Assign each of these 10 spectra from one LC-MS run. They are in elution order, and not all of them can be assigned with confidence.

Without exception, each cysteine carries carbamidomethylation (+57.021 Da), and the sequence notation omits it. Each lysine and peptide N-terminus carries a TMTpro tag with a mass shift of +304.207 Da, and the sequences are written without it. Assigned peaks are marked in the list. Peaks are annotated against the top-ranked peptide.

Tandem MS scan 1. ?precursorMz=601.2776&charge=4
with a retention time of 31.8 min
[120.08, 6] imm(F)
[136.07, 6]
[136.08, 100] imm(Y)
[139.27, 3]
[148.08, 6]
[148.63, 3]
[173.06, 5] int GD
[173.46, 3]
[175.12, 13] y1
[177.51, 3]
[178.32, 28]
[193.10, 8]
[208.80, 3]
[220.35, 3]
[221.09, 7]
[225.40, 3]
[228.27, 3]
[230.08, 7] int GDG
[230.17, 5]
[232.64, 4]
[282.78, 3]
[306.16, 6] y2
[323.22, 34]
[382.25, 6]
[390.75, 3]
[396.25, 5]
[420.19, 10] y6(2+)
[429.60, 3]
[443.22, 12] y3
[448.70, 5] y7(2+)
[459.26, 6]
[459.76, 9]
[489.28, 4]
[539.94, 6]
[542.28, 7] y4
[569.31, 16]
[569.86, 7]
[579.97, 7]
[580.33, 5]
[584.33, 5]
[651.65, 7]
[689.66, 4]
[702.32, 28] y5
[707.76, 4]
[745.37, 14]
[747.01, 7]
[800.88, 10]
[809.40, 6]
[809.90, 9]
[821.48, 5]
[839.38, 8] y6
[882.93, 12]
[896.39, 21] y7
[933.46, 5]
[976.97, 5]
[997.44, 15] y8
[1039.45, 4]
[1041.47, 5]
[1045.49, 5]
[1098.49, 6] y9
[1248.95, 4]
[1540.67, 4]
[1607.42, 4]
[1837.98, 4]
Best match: YGDGGSTFQSTTGHCVHMR [firm, 99%]

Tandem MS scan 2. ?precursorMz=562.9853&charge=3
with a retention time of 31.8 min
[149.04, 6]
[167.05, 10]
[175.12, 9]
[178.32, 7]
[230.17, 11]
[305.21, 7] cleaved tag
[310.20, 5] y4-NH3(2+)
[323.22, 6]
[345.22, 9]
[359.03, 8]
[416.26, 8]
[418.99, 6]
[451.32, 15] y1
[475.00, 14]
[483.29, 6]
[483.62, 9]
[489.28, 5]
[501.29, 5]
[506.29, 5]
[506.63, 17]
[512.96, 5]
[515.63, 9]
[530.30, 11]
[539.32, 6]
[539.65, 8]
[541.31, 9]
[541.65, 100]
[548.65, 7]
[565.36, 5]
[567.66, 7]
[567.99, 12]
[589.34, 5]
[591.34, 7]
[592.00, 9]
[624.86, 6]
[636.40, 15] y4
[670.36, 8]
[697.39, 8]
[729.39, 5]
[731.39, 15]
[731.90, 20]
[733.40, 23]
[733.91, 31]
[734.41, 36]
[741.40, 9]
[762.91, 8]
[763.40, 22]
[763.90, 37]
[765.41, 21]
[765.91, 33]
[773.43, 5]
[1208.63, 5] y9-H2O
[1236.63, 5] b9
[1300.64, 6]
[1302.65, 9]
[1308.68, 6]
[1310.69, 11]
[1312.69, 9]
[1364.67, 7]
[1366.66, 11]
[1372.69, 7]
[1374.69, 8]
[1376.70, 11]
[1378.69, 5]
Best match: RSCTLEGGAK [tentative, 60%]

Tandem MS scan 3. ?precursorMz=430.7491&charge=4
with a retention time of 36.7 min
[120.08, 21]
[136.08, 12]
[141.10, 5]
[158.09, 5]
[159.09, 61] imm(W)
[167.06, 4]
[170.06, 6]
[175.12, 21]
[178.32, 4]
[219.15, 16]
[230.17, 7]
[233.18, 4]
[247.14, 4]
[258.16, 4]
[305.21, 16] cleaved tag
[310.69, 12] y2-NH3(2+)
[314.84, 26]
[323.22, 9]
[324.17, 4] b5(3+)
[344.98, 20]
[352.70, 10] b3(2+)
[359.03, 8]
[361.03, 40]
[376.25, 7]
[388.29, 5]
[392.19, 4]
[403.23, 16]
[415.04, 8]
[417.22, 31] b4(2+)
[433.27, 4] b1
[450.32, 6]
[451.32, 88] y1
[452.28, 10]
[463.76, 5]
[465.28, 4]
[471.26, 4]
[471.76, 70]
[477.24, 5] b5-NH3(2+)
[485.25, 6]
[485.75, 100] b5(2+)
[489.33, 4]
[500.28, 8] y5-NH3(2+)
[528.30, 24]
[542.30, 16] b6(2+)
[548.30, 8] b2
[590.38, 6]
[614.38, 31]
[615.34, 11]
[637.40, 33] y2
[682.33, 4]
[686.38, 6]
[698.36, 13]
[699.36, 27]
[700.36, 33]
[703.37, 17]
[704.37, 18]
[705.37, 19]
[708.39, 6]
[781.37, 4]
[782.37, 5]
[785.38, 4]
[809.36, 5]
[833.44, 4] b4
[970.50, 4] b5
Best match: QDREHLWK [firm, 99%]

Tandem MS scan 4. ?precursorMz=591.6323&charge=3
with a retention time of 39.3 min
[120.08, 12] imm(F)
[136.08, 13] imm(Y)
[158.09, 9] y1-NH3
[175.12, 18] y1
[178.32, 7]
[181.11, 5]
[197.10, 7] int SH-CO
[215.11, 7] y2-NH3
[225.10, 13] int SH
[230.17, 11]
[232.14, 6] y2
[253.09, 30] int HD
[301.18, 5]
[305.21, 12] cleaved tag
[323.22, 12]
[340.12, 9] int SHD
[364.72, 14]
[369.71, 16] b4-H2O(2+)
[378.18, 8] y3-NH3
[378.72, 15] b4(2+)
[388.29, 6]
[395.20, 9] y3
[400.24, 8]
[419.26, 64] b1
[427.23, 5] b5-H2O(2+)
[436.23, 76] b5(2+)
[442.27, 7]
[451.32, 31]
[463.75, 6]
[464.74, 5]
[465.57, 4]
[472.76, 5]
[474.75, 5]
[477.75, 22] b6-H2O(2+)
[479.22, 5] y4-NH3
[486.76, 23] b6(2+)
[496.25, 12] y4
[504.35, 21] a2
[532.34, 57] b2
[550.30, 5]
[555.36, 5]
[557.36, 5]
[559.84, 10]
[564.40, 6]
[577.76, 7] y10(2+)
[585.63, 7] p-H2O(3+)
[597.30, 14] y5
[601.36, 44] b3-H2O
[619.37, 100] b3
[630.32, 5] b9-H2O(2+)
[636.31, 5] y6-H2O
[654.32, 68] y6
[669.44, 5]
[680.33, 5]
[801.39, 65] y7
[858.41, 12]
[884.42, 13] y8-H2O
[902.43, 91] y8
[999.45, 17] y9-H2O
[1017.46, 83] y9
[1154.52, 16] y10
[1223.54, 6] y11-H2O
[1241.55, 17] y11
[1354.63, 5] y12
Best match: NISHDTFGTTYGR [firm, 99%]

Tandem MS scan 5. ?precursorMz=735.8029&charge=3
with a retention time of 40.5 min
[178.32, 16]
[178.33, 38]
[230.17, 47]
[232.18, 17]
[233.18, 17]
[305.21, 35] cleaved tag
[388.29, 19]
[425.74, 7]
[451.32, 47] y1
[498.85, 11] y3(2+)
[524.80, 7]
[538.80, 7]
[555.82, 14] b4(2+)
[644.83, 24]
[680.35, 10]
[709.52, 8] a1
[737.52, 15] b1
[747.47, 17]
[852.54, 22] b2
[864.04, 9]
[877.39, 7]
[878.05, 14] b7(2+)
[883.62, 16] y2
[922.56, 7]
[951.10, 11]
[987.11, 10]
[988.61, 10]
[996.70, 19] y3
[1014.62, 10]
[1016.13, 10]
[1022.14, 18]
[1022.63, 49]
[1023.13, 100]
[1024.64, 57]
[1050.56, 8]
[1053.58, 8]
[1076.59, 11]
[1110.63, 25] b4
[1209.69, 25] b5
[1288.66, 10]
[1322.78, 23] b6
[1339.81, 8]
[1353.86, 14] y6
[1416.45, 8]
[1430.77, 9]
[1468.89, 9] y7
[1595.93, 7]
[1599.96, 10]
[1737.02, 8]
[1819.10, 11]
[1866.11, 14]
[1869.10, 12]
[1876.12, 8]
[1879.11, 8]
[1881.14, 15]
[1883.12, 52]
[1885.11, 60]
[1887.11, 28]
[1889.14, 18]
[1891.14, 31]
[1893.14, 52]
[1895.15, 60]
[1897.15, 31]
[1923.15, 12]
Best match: KDEEVLKK [firm, 99%]

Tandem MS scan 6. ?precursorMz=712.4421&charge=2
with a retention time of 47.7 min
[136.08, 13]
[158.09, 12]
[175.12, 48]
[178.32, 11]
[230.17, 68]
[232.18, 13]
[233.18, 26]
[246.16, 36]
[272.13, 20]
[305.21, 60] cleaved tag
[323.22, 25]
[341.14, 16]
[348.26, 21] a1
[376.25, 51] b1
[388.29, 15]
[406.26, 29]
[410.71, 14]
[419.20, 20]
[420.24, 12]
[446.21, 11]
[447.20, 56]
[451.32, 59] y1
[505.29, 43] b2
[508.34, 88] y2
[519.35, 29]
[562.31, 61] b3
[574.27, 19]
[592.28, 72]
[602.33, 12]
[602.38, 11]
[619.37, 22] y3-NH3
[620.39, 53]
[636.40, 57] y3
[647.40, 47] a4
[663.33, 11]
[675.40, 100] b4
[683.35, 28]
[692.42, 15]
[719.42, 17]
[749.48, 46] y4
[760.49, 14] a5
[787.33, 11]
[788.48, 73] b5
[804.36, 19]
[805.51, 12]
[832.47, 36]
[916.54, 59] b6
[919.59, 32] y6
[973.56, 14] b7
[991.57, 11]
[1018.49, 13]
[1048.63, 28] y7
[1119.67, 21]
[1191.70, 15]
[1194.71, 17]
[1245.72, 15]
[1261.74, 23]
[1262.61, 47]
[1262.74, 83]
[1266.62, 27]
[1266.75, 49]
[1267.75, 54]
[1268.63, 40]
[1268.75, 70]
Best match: AEGLLQGK [firm, 99%]

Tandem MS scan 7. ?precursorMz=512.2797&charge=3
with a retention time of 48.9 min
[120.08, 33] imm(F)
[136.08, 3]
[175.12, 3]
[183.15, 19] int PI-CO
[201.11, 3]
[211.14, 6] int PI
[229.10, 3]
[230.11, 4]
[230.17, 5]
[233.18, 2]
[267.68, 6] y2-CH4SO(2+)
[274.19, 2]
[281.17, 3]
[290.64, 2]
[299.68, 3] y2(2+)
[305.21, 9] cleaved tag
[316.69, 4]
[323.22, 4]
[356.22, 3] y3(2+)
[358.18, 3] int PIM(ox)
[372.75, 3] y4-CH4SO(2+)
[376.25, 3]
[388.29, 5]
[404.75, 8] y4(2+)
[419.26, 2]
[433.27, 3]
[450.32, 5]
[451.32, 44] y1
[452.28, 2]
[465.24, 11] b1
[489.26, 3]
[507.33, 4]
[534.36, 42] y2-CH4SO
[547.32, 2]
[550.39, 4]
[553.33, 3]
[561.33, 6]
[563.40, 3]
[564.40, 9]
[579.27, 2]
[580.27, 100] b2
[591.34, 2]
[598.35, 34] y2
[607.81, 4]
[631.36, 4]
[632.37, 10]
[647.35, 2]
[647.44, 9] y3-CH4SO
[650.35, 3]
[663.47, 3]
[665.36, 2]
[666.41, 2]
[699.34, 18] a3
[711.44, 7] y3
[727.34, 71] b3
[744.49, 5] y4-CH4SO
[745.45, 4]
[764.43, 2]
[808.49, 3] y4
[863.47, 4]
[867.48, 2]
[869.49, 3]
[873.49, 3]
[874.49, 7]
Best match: CDFPIM(ox)K [firm, 99%]

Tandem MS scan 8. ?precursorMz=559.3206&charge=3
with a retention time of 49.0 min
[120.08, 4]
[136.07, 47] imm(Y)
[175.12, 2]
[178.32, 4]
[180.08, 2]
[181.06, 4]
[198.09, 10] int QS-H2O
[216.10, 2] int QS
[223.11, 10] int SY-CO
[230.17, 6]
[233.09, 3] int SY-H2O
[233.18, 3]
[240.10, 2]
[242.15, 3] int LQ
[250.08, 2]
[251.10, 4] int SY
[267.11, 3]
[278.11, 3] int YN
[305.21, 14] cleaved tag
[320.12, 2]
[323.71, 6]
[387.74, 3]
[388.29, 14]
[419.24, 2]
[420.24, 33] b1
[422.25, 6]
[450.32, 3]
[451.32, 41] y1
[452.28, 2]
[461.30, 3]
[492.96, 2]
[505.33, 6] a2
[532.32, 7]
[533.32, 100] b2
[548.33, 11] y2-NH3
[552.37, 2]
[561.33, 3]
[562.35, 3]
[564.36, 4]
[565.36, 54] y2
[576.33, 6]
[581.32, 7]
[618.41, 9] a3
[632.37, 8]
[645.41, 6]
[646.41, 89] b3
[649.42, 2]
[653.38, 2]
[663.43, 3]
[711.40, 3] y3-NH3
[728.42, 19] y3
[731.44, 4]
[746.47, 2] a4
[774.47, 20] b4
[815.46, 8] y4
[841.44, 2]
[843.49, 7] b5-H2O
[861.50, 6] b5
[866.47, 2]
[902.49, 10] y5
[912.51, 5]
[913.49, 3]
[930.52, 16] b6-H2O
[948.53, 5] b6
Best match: DLLQSSYNK [firm, 99%]

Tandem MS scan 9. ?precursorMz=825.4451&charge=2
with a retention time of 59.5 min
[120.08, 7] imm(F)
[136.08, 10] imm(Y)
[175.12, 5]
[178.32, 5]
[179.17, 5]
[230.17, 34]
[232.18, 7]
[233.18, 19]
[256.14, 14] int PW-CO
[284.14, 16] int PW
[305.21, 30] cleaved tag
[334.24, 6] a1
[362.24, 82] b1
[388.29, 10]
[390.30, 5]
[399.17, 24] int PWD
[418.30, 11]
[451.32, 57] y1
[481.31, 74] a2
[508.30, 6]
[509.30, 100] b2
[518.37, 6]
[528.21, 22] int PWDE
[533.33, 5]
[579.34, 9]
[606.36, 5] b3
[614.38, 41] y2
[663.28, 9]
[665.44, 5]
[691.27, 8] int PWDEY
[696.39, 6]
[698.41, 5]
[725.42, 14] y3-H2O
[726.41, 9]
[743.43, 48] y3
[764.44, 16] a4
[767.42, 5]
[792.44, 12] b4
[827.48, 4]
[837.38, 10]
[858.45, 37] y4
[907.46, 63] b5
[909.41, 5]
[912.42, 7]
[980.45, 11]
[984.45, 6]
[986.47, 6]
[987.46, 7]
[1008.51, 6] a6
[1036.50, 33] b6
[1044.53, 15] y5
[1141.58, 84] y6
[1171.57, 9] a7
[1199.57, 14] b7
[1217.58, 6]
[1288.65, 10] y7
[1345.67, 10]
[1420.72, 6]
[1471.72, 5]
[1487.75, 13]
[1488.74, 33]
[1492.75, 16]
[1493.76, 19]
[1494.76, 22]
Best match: GFPWDEYK [firm, 99%]

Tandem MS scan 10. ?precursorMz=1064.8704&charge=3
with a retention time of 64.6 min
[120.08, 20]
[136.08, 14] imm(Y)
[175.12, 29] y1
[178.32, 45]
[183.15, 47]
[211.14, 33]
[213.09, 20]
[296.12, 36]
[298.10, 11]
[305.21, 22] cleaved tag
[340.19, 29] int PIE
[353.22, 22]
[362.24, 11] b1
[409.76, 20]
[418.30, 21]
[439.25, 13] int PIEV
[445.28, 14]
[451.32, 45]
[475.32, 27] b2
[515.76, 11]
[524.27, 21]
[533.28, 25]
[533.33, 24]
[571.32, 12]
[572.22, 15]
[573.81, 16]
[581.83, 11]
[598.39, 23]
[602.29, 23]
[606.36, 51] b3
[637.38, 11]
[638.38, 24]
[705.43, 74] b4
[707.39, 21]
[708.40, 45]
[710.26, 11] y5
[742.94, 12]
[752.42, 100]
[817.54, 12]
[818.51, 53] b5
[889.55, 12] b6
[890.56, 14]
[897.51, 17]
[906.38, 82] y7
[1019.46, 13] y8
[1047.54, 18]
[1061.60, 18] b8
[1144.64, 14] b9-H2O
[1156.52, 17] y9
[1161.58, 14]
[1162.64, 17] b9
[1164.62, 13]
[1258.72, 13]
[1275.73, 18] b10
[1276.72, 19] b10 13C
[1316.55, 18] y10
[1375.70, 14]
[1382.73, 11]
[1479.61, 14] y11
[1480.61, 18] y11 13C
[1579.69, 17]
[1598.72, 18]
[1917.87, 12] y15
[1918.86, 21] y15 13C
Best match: GIMVLAGDTLPIEVYCHLPVMCEDR [firm, 99%]

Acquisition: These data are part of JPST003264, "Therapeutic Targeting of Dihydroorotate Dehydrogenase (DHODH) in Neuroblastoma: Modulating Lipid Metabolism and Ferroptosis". The specimen is from Homo sapiens. Sample details: strain: SK-N-BE(2)C; material: cells; medium: DMEM with 10% fetal bovine serum; mixed conditions: Regorafenib vs DMSO vehicle, DHODH shRNA knockdown vs LacZ control; fraction: fraction 7. The proteins were cleaved with trypsin. Spectra from Orbitrap Fusion Lumos, fragmentation method HCD.